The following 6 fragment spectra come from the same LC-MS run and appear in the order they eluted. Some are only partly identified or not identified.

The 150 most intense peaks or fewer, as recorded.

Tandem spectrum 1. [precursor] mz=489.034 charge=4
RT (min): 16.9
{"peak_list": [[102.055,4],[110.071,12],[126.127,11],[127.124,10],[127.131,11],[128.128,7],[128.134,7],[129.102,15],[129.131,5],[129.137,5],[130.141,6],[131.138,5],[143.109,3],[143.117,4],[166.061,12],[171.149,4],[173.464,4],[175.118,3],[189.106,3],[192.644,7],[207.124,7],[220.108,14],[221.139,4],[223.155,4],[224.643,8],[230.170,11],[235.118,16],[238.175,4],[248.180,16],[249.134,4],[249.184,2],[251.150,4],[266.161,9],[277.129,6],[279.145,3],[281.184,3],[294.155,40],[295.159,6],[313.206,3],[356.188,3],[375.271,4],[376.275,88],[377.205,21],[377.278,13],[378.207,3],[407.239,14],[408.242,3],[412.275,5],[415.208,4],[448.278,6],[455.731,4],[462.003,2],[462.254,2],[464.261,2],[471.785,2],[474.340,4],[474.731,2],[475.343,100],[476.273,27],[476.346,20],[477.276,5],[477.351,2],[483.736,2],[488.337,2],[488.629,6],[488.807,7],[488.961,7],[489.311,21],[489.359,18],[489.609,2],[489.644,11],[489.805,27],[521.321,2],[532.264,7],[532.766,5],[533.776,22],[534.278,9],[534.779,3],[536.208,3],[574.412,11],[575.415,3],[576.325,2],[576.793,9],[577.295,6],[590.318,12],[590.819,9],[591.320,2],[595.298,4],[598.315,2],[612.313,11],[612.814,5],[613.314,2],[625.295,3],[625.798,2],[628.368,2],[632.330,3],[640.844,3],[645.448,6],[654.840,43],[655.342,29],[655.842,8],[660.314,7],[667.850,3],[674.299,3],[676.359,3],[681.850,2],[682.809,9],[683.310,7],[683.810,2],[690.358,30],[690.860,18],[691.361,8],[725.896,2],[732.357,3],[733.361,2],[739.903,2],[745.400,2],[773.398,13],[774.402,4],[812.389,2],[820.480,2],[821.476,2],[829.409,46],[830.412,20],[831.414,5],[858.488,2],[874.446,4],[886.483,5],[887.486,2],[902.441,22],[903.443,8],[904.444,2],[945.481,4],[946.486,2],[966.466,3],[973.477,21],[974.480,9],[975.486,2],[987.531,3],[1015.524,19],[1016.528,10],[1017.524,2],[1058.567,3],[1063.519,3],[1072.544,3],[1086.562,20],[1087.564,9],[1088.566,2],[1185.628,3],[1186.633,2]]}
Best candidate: (tmt)-VH(cam)IGGNSDLEAVVK(tmt)
Assignment confidence: uncertain
Close rivals: (tmt)-VHIGGNSD(cam)LEAVVK(tmt) [outside chance]
Neutral mass: 1952.107 Da
Identified fragments under the best match: y2 = 475.343, y1 = 376.275, b10 2+ = 654.840, b11 2+ = 690.358, b10 2+ isotope = 655.342, b8 2+ = 533.776, y2 isotope = 476.346, b11 2+ isotope = 690.860, y1 isotope = 377.278, b9 2+ = 590.318, imm(H) = 110.071, reporter ion = 126.127, whole tag = 230.170, reporter ion = 127.131, y3 = 574.412, reporter ion = 127.124, b8 2+ isotope = 534.278, b9 2+ isotope = 590.819, b10 2+ 2nd isotope = 655.842, b11 2+ 2nd isotope = 691.361, reporter ion = 128.128, reporter ion = 128.134, y4 = 645.448, reporter ion = 130.141, reporter ion = 131.138, reporter ion = 129.137, reporter ion = 129.131, y2 2+ = 238.175, imm(E) = 102.055, y3 isotope = 575.415, b8 2+ 2nd isotope = 534.779, y2 2nd isotope = 477.351, b9 2+ 2nd isotope = 591.320, b11-NH3 2+ = 681.850

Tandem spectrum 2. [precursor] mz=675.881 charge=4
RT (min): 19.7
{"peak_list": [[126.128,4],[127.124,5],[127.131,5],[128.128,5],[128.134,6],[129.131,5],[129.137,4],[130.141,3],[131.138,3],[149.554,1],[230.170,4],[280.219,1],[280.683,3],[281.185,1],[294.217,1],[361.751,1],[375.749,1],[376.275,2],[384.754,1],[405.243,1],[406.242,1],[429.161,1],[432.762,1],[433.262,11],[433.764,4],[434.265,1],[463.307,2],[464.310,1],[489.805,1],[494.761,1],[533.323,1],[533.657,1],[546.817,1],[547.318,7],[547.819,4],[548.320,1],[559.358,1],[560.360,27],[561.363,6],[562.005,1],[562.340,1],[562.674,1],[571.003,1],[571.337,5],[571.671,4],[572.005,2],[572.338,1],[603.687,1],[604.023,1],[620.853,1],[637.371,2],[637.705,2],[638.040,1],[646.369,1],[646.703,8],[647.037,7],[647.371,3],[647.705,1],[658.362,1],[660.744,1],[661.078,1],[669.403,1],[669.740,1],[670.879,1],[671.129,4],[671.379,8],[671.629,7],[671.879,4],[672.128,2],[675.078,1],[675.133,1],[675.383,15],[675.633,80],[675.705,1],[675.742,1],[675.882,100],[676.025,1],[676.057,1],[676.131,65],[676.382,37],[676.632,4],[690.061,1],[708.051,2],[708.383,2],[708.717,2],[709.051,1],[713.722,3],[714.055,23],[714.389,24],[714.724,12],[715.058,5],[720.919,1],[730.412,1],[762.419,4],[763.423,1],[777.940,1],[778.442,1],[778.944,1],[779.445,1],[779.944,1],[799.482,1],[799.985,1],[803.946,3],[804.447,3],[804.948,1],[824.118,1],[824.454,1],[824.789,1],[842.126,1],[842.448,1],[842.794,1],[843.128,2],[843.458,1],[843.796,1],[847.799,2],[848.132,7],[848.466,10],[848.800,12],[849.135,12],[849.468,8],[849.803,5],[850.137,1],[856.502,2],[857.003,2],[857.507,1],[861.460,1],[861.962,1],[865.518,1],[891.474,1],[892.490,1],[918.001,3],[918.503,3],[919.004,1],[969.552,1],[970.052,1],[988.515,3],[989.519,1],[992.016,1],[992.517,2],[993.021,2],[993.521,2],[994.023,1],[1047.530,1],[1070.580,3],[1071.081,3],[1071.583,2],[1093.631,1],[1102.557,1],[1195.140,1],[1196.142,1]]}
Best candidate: (tmt)-K(tmt)YDLDFK(tmt)NPESDPSK(tmt) as its M+1 isotope
Assignment confidence: secure
Chemical formula: C111[13C]16H199N23[15N]4O36
Calculated mass: 2698.4989 Da
Bond coverage: 13 of 14
Taxon: Chaetomium thermophilum
Neutral mass: 2699.495 Da (M+1 peak)
Identified fragments: parent 4+ isotope = 675.882, parent 4+ = 675.633, parent 4+ 2nd isotope = 676.131, parent 4+ 3rd isotope = 676.382, y3 = 560.360, b12 3+ isotope = 714.389, b12 3+ = 714.055, b12 3+ 2nd isotope = 714.724, b3 2+ = 433.262, b10 3+ = 646.703, parent-NH3 4+ = 671.379, b5 2+ = 547.318, b10 3+ isotope = 647.037, parent-NH3 4+ isotope = 671.629, y3 isotope = 561.363, reporter ion = 128.134, reporter ion = 128.128, b8 3+ = 571.337, reporter ion = 129.131, reporter ion = 127.124, reporter ion = 127.131, b12 3+ 3rd isotope = 715.058, b8 3+ isotope = 571.671, y5 = 762.419, parent-H2O 4+ = 671.129, reporter ion = 126.128, reporter ion = 129.137, b3 2+ isotope = 433.764, whole tag = 230.170, b5 2+ isotope = 547.819, parent-NH3 4+ 2nd isotope = 671.879, b10 3+ 2nd isotope = 647.371, y10 2+ = 803.946, reporter ion = 131.138, b12 2+ = 1070.580, b12 2+ isotope = 1071.081, y12 2+ = 918.001, y10 2+ isotope = 804.447, reporter ion = 130.141, y12 2+ isotope = 918.503, y7 = 988.515, y3 2+ = 280.683, b8 2+ = 856.502, y2 = 463.307, y1 = 376.275, b8 2+ isotope = 857.003, b8 3+ 2nd isotope = 572.005, parent-NH3 4+ 3rd isotope = 672.128, b12 2+ 2nd isotope = 1071.583, y5 isotope = 763.423, y7 isotope = 989.519, b7 3+ = 533.323, b5 2+ 2nd isotope = 548.320, y10 2+ 2nd isotope = 804.948, y12 2+ 2nd isotope = 919.004, y7 2+ = 494.761, b7 3+ isotope = 533.657, b7 2+ = 799.482, b1 2+ = 294.217, b5 = 1093.631, b10 3+ 3rd isotope = 647.705, internal PESD = 429.161, b3 2+ 2nd isotope = 434.265, b4 2+ = 489.805, y11 2+ = 861.460, b6 2+ = 620.853, b8 2+ 2nd isotope = 857.507, y9 2+ = 730.412, y3 2+ isotope = 281.185, b7 2+ isotope = 799.985, b3 = 865.518, b9 3+ isotope = 604.023, y11 2+ isotope = 861.962, b10 2+ = 969.552, b2 2+ = 375.749, y8 = 1102.557, b10 2+ isotope = 970.052, b8 3+ 3rd isotope = 572.338, b9 3+ = 603.687, y2 isotope = 464.310, y4-NH3 = 658.362

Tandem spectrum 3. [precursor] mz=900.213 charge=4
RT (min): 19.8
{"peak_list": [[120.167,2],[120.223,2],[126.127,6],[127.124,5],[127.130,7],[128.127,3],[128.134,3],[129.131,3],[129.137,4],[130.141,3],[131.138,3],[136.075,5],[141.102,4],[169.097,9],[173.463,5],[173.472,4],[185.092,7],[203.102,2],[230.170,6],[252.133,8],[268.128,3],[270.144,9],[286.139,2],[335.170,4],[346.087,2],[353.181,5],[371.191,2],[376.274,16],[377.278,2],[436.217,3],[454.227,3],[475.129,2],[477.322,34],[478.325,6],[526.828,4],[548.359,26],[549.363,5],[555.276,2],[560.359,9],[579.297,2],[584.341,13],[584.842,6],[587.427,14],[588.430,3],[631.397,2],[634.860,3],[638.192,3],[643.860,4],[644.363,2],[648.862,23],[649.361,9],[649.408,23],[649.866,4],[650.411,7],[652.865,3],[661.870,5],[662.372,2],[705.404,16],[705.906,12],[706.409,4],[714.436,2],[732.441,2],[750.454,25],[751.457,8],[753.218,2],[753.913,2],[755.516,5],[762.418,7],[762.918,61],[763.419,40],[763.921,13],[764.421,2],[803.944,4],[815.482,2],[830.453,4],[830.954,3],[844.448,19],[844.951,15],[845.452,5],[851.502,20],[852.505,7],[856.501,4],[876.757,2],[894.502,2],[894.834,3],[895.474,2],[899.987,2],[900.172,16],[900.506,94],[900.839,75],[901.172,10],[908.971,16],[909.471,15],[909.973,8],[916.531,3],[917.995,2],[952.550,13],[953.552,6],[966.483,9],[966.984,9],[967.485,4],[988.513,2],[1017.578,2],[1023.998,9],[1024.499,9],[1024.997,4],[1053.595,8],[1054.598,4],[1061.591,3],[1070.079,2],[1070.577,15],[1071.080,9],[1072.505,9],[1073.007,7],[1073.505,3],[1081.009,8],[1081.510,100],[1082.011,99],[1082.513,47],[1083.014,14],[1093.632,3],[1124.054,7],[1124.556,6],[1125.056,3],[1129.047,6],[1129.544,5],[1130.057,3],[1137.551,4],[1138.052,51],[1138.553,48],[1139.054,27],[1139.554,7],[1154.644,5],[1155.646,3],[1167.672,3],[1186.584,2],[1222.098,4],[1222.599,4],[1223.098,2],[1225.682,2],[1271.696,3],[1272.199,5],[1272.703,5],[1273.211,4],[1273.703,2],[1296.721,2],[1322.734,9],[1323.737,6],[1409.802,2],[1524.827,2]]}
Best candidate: (tmt)-K(tmt)PAPAEDEIDYEDDDLPATTTTTTATK(tmt) as its M+1 isotope
Assignment confidence: secure
Chemical formula: C147[13C]12H253N32[15N]3O58
Calculated mass: 3595.8237 Da
Bond coverage: 23 of 26
Taxon: Chaetomium thermophilum
Neutral mass: 3596.823 Da (M+1 peak)
Identified fragments: b15 2+ = 1081.510, b15 2+ isotope = 1082.011, b10 2+ = 762.918, b16 2+ = 1138.052, b16 2+ isotope = 1138.553, b15 2+ 2nd isotope = 1082.513, b10 2+ isotope = 763.419, y2 = 477.322, b16 2+ 2nd isotope = 1139.054, y3 = 548.359, y5 = 750.454, y4 = 649.408, b8 2+ = 648.862, y6 = 851.502, b11 2+ = 844.448, b9 2+ = 705.404, y1 = 376.274, b12 2+ = 908.971, b12 2+ isotope = 909.471, b11 2+ isotope = 844.951, b15 2+ 3rd isotope = 1083.014, b1 = 587.427, y7 = 952.550, b7 2+ = 584.341, b10 2+ 2nd isotope = 763.921, b9 2+ isotope = 705.906, b14 2+ = 1023.998, internal PA = 169.097, b13 2+ isotope = 966.984, b13 2+ = 966.483, y11 = 1322.734, internal PAT = 270.144, b15-H2O 2+ = 1072.505, b8 2+ isotope = 649.361, b14 2+ isotope = 1024.499, internal PAT-H2O = 252.133, y8 = 1053.595, b12 2+ 2nd isotope = 909.973, y5 isotope = 751.457, b15-H2O 2+ isotope = 1073.007, internal TT-H2O = 185.092, b16 2+ 3rd isotope = 1139.554, reporter ion = 127.130, y4 isotope = 650.411, y6 isotope = 852.505, whole tag = 230.170, y2 isotope = 478.325, y11 isotope = 1323.737, reporter ion = 126.127, b16-H2O 2+ = 1129.047, b7 2+ isotope = 584.842, y7 isotope = 953.552, y3 isotope = 549.363, y11 2+ = 661.870, reporter ion = 127.124, b11 2+ 2nd isotope = 845.452, imm(Y) = 136.075, y9 = 1154.644, b3 = 755.516, b16-H2O 2+ isotope = 1129.544, b18 2+ isotope = 1222.599, b13 2+ 2nd isotope = 967.485, y8 isotope = 1054.598, b8 2+ 2nd isotope = 649.866, b6 2+ = 526.828, internal PA-CO = 141.102, b9 2+ 2nd isotope = 706.409, b18 2+ = 1222.098, b14 2+ 2nd isotope = 1024.997, reporter ion = 129.137, reporter ion = 128.134, b15-H2O 2+ 2nd isotope = 1073.505, reporter ion = 128.127, y9 isotope = 1155.646, y11-H2O 2+ = 652.865, b1 isotope = 588.430, b7 = 1167.672, reporter ion = 131.138, reporter ion = 129.131, reporter ion = 130.141, internal DDD = 346.087, internal TT = 203.102, internal EDDD = 475.129, y11 2+ isotope = 662.372, b10 2+ 3rd isotope = 764.421, b8 = 1296.721, b9 = 1409.802, b18 2+ 2nd isotope = 1223.098, b10-H2O 2+ = 753.913, y4-H2O = 631.397, y10 = 1225.682, internal PATT = 371.191, b10 = 1524.827, y1 isotope = 377.278, y5-H2O = 732.441, b17 2+ = 1186.584

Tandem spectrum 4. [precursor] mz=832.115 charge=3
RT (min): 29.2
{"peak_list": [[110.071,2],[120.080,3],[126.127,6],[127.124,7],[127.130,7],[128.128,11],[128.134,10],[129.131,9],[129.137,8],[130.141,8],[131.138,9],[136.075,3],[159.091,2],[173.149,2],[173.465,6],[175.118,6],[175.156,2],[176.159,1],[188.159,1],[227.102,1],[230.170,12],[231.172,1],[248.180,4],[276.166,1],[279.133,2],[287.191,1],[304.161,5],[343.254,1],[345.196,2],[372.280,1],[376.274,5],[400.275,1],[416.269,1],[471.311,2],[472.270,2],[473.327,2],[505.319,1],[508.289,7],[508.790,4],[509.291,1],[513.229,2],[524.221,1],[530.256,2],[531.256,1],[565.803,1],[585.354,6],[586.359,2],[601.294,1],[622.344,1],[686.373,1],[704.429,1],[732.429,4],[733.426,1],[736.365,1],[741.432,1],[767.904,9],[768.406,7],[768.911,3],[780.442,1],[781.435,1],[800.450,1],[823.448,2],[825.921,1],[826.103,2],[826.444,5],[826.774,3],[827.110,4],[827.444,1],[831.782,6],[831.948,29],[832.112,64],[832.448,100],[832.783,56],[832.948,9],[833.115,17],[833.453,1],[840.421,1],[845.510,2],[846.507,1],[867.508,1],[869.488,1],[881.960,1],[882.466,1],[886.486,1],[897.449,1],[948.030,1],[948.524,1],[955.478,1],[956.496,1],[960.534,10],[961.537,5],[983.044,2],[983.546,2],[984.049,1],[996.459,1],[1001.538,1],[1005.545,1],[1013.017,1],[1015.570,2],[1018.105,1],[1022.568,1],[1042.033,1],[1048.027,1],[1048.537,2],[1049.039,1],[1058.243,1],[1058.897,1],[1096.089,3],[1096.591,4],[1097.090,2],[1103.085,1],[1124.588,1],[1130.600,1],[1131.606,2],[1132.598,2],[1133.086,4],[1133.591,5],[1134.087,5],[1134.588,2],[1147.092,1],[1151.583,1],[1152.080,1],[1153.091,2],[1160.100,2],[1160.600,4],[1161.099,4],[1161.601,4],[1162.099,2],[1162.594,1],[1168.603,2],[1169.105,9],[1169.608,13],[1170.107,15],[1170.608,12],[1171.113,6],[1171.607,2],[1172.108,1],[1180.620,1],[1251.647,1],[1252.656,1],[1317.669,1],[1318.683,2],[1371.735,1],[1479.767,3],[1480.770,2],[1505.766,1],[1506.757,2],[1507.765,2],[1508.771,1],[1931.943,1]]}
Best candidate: none found
Neutral mass: 2493.323 Da

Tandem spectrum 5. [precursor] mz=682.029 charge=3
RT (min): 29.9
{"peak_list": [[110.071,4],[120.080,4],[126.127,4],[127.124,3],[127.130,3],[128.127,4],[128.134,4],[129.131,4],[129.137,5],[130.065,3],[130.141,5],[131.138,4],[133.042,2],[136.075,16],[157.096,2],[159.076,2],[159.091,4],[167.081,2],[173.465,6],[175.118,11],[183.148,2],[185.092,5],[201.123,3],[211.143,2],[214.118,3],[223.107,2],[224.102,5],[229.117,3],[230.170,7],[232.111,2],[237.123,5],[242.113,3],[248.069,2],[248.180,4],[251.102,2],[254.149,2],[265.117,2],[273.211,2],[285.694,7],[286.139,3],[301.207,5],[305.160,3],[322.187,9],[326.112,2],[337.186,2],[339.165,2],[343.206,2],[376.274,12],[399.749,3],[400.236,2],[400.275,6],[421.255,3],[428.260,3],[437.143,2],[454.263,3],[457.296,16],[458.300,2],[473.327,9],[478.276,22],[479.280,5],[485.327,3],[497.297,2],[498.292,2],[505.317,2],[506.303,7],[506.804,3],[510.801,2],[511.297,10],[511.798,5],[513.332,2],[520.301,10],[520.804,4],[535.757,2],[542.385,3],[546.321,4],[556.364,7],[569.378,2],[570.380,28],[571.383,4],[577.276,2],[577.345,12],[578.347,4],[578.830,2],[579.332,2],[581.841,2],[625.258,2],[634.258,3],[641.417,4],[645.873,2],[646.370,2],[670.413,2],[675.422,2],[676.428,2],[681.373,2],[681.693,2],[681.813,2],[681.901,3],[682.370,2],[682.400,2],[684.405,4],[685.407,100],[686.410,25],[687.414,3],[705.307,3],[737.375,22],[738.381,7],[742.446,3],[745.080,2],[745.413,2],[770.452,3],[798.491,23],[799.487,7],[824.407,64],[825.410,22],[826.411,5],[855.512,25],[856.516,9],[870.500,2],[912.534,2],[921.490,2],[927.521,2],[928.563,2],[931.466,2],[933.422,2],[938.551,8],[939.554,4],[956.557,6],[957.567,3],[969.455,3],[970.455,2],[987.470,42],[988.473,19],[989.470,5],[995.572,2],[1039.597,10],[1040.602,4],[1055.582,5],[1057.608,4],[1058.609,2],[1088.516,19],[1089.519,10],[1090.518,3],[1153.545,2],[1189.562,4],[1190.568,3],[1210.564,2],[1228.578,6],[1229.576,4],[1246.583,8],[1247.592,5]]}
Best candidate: (tmt)-AVGIDLGTTYSC(cam)VGVFR
Assignment confidence: secure
Chemical formula: C88[13C]4H147N22[15N]O27S
Calculated mass: 2043.0662 Da
Bond coverage: 16 of 16
Taxon: Chaetomium thermophilum
Neutral mass: 2043.065 Da
Identified fragments: b5 = 685.407, y7 = 824.407, y8 = 987.470, b4 = 570.380, b7 = 855.512, b5 isotope = 686.410, b6 = 798.491, y6 = 737.375, y7 isotope = 825.410, y4 = 478.276, y9 = 1088.516, y8 isotope = 988.473, b3 = 457.296, imm(Y) = 136.075, y5 = 577.345, y1 = 175.118, b9-H2O = 1039.597, y9 isotope = 1089.519, y2 = 322.187, b7 isotope = 856.516, b8-H2O = 938.551, y11 = 1246.583, y6 isotope = 738.381, whole tag = 230.170, y11-H2O = 1228.578, b2 = 400.275, b8 = 956.557, b1 = 301.207, y4 isotope = 479.280, y8 2nd isotope = 989.470, y7 2nd isotope = 826.411, reporter ion = 130.141, reporter ion = 129.137, y11 isotope = 1247.592, internal TY-CO = 237.123, y10 = 1189.562, reporter ion = 126.127, imm(F) = 120.080, b4 isotope = 571.383, b9 = 1057.608, reporter ion = 128.127, reporter ion = 131.138, b8-H2O isotope = 939.554, reporter ion = 129.131, b9-H2O isotope = 1040.602, reporter ion = 128.134, y11-H2O isotope = 1229.576, y5 isotope = 578.347, y2-NH3 = 305.160, reporter ion = 127.124, a4 = 542.385, reporter ion = 127.130, b5 2nd isotope = 687.414, internal GID = 286.139, y3 = 421.255, y10 isotope = 1190.568, internal ID-CO = 201.123, b8 isotope = 957.567, y8-H2O = 969.455, y9 2nd isotope = 1090.518, internal ID = 229.117, internal SC(cam) = 248.069, a8 = 928.563, internal GT = 159.076, internal TY = 265.117, a1 = 273.211, b3 isotope = 458.300, b9 isotope = 1058.609, internal YS-CO = 223.107, y8-H2O isotope = 970.455, internal YS = 251.102, internal VG = 157.096, imm(C(cam)) = 133.042, y9-H2O 2+ = 535.757

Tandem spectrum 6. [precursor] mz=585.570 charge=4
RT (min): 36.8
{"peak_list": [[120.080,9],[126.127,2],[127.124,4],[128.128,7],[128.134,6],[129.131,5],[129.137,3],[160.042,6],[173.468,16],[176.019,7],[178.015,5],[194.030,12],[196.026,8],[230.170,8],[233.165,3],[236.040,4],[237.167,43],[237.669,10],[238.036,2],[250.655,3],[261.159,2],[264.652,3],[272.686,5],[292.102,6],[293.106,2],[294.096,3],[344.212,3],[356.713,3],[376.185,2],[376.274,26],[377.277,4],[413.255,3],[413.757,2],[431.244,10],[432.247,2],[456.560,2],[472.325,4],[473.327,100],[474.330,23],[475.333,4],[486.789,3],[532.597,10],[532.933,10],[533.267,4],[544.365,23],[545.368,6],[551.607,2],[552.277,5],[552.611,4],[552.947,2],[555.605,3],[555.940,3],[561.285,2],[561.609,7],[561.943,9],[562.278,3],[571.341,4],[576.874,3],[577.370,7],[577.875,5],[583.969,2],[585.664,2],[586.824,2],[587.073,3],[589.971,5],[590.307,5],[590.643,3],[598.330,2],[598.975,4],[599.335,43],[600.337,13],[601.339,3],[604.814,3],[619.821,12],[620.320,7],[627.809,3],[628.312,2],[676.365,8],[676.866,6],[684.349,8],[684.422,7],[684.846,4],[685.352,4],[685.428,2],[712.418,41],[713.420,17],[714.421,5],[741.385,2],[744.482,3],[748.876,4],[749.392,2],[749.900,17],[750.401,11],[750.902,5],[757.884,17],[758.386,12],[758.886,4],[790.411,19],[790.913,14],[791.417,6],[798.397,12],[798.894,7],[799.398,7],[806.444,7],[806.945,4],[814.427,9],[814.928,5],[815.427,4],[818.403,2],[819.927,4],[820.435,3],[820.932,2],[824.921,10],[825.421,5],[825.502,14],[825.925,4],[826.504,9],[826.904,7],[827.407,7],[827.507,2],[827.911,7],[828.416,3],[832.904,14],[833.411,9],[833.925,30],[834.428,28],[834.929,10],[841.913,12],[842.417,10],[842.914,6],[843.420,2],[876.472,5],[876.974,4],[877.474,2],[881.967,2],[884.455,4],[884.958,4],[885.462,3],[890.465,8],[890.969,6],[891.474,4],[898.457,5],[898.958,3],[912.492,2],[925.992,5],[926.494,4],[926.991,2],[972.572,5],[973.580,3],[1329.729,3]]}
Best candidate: (tmt)-NSPAIIFIDEIDSIAPK(tmt) with a calcium ion in place of two protons (+37.947 Da); the site is not settled
Assignment confidence: probable
Taxon: Chaetomium thermophilum
Neutral mass: 2338.251 Da
Identified fragments: y2 = 473.327, y2 2+ = 237.167, b4 = 599.335, b5 = 712.418, y1 = 376.274, y2 isotope = 474.330, y3 = 544.365, b5 isotope = 713.420, y11 2+ = 757.884, b6 = 825.502, b4 isotope = 600.337, y11 2+ isotope = 758.386, b2 = 431.244, y2 2+ isotope = 237.669, imm(F) = 120.080, b6 isotope = 826.504, y12 2+ = 814.427, whole tag = 230.170, y10 2+ = 684.349, a5 = 684.422, reporter ion = 128.128, reporter ion = 128.134, y3 isotope = 545.368, y3 2+ = 272.686, b5 2nd isotope = 714.421, b7 = 972.572, y12 2+ isotope = 814.928, reporter ion = 129.131, y1 isotope = 377.277, y2 2nd isotope = 475.333, a4 = 571.341, y11 2+ 2nd isotope = 758.886, y11-H2O 2+ = 748.876, y12 2+ 2nd isotope = 815.427, y10 2+ 2nd isotope = 685.352, y10 2+ isotope = 684.846, reporter ion = 127.124, b7 isotope = 973.580, internal IF-CO = 233.165, y9 2+ = 627.809, y5 = 744.482, b4 2nd isotope = 601.339, b1 = 344.212, reporter ion = 129.137, a5 isotope = 685.428, internal IF = 261.159, b2 isotope = 432.247, reporter ion = 126.127, y9 2+ isotope = 628.312, b6 2nd isotope = 827.507

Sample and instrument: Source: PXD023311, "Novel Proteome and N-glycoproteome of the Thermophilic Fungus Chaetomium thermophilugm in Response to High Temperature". Sample from Thermochaetoides thermophila. Experimental condition: strain: CGMCC 3.17990; material: mycelium; medium: CCM medium; time: 3 days growth; temperature: 30, 50 and 55 °C mixed in one TMT set; fraction: 2. Protease used: trypsin. Acquisition details: instrument Q Exactive Plus, fragmentation HCD.